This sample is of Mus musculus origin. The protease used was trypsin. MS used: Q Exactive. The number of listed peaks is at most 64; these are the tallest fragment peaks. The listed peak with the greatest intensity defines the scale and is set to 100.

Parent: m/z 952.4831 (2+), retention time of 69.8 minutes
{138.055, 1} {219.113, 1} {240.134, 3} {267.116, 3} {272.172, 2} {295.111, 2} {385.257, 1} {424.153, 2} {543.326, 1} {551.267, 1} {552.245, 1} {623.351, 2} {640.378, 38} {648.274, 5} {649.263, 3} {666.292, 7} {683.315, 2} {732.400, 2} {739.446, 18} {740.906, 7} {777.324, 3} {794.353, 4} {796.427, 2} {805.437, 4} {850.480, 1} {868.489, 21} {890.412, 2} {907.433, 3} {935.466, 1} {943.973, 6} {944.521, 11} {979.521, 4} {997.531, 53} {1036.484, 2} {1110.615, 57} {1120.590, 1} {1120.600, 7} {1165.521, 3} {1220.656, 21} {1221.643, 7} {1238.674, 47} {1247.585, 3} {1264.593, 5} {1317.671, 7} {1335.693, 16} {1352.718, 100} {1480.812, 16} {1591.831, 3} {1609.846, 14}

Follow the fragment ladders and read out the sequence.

Precursor: m/z 952.4831; charge: 2+; neutral mass: 1902.952 Da.

For the y series, read from the C-terminus and start from water plus a proton (19.018):
y2 272.172: +253.154 = a gap that may be P + R (this step gives no order)
y3 385.257: +113.085 = L/I
y5 543.326: +158.069 = a gap that may be A + S, or G + T (this step gives no order)
y6 640.378: +97.052 = P
y7 739.446: +99.068 = V
y8 868.489: +129.043 = E
y9 997.531: +129.042 = E
y10 1110.615: +113.084 = L/I
y11 1238.674: +128.059 = Q
y12 1352.718: +114.044 = N
y13 1480.812: +128.094 = K
y14 1609.846: +129.034 = E
End of the y ladder to MH+: 294.11 = a gap that may be F + M(+15.99), or M + Y (this step gives no order)

From a start of one proton (1.007), the b ions read from the N-terminal end:
b2 295.111: +294.104 = a gap that may be F + M(+15.99), or M + Y (this step gives no order)
b3 424.153: +129.042 = E
b4 552.245: +128.092 = K
b5 666.292: +114.047 = N
b6 794.353: +128.061 = Q
b7 907.433: +113.080 = L/I
b8 1036.484: +129.051 = E
b9 1165.521: +129.037 = E
b10 1264.593: +99.072 = V

These singly charged ions give only part of the sequence: [gap 294.104]EKNQLEEVP[gap 158.069]L[gap 253.154]. L is written for L/I.

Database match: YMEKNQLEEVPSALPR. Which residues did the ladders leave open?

294.104 = YM (calculated 294.104)
158.069 = SA (calculated 158.069)
253.154 = PR (calculated 253.154)
The peptide's calculated mass is 1902.951 Da.

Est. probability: 0.99
Identified fragments: 267.12 (a2); 272.17 (y2); 295.11 (b2); 385.26 (y3); 424.15 (b3); 543.33 (y5); 552.25 (b4); 623.35 (y6-NH3); 640.38 (y6); 649.26 (b5-NH3); 666.29 (b5); 732.40 (y13-NH3++); 739.45 (y7); 740.91 (y13++); 777.32 (b6-NH3); 794.35 (b6); 796.43 (y14-H2O++); 805.44 (y14++); 850.48 (y8-H2O); 868.49 (y8); 890.41 (b7-NH3); 907.43 (b7); 943.97 (precursor-NH3++); 979.52 (y9-H2O); 997.53 (y9); 1036.48 (b8); 1110.62 (y10); 1165.52 (b9); 1220.66 (y11-H2O); 1221.64 (y11-NH3); 1238.67 (y11); 1264.59 (b10); 1335.69 (y12-NH3); 1352.72 (y12); 1480.81 (y13); 1591.83 (y14-H2O); 1609.85 (y14)